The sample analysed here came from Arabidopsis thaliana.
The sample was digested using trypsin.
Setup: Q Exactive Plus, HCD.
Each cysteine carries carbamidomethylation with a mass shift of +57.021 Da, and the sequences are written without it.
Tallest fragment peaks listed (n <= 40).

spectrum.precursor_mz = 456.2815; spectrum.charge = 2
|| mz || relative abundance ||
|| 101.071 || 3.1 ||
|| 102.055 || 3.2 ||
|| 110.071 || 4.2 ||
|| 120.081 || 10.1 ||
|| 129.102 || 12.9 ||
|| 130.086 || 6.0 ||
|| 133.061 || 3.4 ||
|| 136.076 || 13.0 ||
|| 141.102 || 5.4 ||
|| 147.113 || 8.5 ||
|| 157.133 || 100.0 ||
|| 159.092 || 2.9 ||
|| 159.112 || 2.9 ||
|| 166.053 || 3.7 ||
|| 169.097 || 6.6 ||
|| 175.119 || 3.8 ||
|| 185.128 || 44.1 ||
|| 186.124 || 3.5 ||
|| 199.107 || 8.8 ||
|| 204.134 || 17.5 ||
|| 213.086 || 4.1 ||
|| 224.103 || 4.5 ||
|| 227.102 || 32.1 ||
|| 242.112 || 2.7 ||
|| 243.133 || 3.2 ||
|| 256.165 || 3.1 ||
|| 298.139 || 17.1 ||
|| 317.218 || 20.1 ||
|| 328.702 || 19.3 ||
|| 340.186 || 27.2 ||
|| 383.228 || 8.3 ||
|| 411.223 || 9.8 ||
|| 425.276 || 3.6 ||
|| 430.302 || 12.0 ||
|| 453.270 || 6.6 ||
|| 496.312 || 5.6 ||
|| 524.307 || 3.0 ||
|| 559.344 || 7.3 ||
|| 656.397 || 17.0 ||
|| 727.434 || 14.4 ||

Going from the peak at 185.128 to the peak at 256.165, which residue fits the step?
Observed difference: 71.037. Matching residue: alanine (A). Residue mass: 71.037.

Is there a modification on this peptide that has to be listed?
No.

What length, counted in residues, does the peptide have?
It contains 9 residues.

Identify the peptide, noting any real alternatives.
AIAPEILGK - 99%

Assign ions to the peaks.
102.055  imm. E
129.102  y1-H2O+
130.086  y1-NH3+
141.102  internal AP-CO
147.113  y1+
157.133  a2+
169.097  internal AP
185.128  b2+
186.124  y2-H2O+
199.107  internal PE-CO
204.134  y2+
227.102  internal PE
243.133  internal EI
256.165  b3+
298.139  internal APE
317.218  y3+
328.702  y6++
340.186  internal PEI
411.223  internal IAPE
430.302  y4+
453.270  internal PEIL
559.344  y5+
656.397  y6+
727.434  y7+

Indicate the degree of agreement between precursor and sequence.
The mass error is -0.4 ppm, as the calculated m/z is 456.2817.